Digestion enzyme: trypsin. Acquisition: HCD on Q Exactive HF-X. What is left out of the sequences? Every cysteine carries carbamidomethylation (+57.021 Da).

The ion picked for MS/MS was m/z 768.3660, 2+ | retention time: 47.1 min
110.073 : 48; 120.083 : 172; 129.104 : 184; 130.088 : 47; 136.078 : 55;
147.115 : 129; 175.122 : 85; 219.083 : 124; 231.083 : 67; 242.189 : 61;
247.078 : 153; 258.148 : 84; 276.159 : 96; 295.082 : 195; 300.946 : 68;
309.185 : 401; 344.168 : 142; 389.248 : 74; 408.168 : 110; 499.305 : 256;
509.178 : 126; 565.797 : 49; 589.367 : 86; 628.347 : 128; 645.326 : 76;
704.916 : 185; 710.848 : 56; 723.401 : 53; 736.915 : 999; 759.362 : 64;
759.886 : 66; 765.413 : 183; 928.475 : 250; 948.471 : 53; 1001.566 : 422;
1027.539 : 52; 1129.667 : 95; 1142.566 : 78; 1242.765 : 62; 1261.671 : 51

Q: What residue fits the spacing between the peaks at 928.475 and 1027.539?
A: Observed difference: 99.064. Matching residue: valine (V). Residue mass: 99.068.

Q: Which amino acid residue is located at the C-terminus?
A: Arginine (R)

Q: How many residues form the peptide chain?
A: The peptide is 12 residues long.

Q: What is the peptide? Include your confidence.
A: DMFDVYHEPINR (99%)

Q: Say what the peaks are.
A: y1 (175.122) | y4 (499.305) | y5 (628.347) | y6 (765.413) | y7 (928.475) | y8 (1027.539) | y9 (1142.566) | y10²⁺ (645.326) | y11²⁺ (710.848) | b2 (247.078) | b4 (509.178) | a2 (219.083) | p-H2O²⁺ (759.362) | imm H (110.073) | imm F (120.083) | imm Y (136.078)
Further peaks fit a co-eluting peptide: M(+15.99)M(+15.99)IKPSIDSLLEK, 2+, precursor 768.92. Ions: y1 (147.115) | y2 (276.159) | b2 (295.082) | y3 (389.248) | b3 (408.168) | y5 (589.367) | b8 (948.471) | y9 (1001.566) | y10 (1129.667) | b11 (1261.671)